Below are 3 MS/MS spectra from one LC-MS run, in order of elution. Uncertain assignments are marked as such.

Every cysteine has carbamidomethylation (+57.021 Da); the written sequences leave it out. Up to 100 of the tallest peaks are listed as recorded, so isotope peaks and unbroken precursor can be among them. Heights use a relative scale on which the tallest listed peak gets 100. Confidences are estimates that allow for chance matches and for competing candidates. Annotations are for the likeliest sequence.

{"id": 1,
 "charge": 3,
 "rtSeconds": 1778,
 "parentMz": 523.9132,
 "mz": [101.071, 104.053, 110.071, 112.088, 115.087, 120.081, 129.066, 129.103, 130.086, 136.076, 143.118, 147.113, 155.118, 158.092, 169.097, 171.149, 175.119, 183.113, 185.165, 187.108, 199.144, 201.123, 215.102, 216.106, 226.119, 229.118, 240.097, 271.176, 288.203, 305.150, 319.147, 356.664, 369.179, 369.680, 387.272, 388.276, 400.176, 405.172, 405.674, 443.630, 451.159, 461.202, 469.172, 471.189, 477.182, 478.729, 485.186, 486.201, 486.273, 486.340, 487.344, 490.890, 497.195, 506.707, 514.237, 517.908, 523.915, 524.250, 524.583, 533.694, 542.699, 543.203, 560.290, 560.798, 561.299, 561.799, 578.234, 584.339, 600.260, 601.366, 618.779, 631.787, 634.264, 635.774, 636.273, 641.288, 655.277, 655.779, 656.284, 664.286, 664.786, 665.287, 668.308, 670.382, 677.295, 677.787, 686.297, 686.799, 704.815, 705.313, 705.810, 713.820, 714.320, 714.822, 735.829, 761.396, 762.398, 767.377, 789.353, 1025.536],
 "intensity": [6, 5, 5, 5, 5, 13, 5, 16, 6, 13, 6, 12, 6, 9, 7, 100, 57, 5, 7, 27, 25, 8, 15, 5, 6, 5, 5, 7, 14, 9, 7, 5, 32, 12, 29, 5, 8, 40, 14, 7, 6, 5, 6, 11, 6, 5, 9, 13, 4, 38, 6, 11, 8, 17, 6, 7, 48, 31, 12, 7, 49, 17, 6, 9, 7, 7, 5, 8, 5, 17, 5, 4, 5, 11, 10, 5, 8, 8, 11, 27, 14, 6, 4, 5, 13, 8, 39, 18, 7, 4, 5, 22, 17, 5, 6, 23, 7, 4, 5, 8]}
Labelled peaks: 175.119 y1 +R | 288.203 y2 +L | 387.272 y3 +V | 486.340 y4 +V | 601.366 y5 +D | 761.396 y6 +C | 600.260 y10²⁺ | 635.774 y11²⁺ +A | 686.297 y12²⁺ +T | 735.829 y13²⁺ +V | 490.890 y13³⁺ | 199.144 b2 +VV | 158.092 y1-NH3 | 271.176 y2-NH3 | 584.339 y5-NH3 | 677.295 y12-H2O²⁺ | 677.787 y12-NH3²⁺ | 171.149 a2 | 517.908 precursor-H2O³⁺ | 523.915 precursor³⁺ | 112.088 immonium R-NH3 | 388.276 y3 isotope | 487.344 y4 isotope | 524.250 precursor³⁺ isotope | 524.583 precursor³⁺ 2nd isotope | 636.273 y11²⁺ isotope | 686.799 y12²⁺ isotope | 762.398 y6 isotope
Best hit: VVTAVEGDCDVVLR and a calcium ion in place of two protons (+37.947 Da), position not fixed by the fragments [90%]

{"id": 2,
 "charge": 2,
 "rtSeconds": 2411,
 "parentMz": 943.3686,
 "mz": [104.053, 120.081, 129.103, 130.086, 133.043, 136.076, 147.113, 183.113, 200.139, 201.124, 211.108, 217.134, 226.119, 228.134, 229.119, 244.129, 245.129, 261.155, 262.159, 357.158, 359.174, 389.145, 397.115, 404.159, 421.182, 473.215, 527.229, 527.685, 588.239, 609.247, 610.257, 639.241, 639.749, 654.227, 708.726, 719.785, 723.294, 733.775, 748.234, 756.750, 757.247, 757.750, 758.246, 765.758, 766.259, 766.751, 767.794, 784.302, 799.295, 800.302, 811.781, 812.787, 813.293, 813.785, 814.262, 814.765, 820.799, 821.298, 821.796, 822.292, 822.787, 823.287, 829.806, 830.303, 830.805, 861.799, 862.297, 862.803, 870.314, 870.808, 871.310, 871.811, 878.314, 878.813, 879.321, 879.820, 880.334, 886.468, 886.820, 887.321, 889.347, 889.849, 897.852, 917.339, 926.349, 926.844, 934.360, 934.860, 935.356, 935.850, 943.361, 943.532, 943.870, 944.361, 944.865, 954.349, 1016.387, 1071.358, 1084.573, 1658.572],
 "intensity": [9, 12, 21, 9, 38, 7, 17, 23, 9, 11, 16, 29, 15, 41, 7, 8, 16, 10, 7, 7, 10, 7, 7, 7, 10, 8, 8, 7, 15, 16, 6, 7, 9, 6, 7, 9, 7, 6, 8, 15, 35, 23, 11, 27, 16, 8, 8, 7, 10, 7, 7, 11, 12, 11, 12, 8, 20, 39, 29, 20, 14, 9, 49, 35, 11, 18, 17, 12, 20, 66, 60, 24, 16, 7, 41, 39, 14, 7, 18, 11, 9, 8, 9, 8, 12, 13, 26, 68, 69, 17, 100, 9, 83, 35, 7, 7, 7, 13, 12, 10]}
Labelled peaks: 147.113 y1 +K | 261.155 y2 +N | 421.182 y3 +C | 609.247 y5 +GM | 723.294 y6 +N | 1658.572 y13 | 829.806 y13²⁺ | 886.820 y14²⁺ +N | 228.134 b2 +IN | 1016.387 b8 | 129.103 y1-H2O | 130.086 y1-NH3 | 244.129 y2-NH3 | 404.159 y3-NH3 | 820.799 y13-H2O²⁺ | 821.298 y13-NH3²⁺ | 878.314 y14-NH3²⁺ | 211.108 b2-NH3 | 200.139 a2 | 934.360 precursor-H2O²⁺ | 934.860 precursor-NH3²⁺ | 359.174 NPF internal | 473.215 NPFN internal | 104.053 immonium M | 120.081 immonium F | 133.043 immonium C(cam) | 136.076 immonium Y | 610.257 y5 isotope | 821.796 y13-NH3²⁺ isotope | 822.292 y13-NH3²⁺ 2nd isotope | 822.787 y13-NH3²⁺ 3rd isotope | 830.303 y13²⁺ isotope | 830.805 y13²⁺ 2nd isotope | 878.813 y14-NH3²⁺ isotope | 887.321 y14²⁺ isotope | 935.356 precursor-NH3²⁺ isotope | 935.850 precursor-NH3²⁺ 2nd isotope
Best hit: INPFNNDYFNGMCNK plus a calcium ion in place of two protons (+37.947 Da), site not determined [90%]

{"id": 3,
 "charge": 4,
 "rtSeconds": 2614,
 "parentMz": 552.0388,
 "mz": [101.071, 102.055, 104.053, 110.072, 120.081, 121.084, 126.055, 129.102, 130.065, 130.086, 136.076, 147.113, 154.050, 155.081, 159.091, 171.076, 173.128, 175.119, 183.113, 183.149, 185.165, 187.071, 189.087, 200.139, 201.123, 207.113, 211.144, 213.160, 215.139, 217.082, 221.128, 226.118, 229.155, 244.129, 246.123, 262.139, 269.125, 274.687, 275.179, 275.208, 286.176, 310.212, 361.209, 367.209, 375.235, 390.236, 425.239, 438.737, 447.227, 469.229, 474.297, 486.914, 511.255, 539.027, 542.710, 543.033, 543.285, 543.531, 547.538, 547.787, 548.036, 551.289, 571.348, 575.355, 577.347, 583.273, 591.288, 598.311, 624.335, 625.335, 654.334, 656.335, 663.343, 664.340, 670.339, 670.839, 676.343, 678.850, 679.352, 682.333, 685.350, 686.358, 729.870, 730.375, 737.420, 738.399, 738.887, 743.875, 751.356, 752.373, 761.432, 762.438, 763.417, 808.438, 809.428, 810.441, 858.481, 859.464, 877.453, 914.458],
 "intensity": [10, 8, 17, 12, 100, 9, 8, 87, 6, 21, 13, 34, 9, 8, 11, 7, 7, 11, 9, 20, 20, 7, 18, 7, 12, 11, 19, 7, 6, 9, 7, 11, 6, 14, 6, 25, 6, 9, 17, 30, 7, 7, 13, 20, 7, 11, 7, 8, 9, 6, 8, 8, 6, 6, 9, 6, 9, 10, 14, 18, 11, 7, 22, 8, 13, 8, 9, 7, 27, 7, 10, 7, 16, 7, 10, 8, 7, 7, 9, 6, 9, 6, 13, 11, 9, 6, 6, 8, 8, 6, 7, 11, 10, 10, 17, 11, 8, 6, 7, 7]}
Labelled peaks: -
Best hit: not identified

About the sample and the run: The sample analysed here came from Salmo salar. The sample: material: blood serum. The digest was prepared with trypsin. The mass spectrometer used was Q Exactive, with HCD as the fragmentation method.